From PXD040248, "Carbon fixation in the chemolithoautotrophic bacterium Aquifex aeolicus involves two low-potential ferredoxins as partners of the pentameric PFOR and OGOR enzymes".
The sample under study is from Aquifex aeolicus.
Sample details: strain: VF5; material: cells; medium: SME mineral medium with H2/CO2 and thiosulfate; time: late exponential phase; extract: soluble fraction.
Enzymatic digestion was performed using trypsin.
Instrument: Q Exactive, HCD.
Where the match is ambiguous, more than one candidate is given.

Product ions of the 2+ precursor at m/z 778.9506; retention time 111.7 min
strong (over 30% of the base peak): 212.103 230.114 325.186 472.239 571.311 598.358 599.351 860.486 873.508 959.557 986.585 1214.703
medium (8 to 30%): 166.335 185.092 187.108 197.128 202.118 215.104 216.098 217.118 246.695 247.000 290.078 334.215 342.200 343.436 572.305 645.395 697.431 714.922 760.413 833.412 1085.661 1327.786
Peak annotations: 645.395 -> y5, 873.508 -> y7 +ID, 986.585 -> y8 +I, 1085.661 -> y9 +V, 1214.703 -> y10 +E, 1327.786 -> y11 +I, 714.922 -> y12++ +T, 230.114 -> b2 +(+57.02)-AT, 472.239 -> b4 +IE, 571.311 -> b5 +V, 212.103 -> b2-H2O, 325.186 -> b3-H2O, 202.118 -> a2
Candidate: (+57.02)-ATIEVIIDKELQK, 75%; else something else, 25%
Precursor neutral mass: 1555.887 Da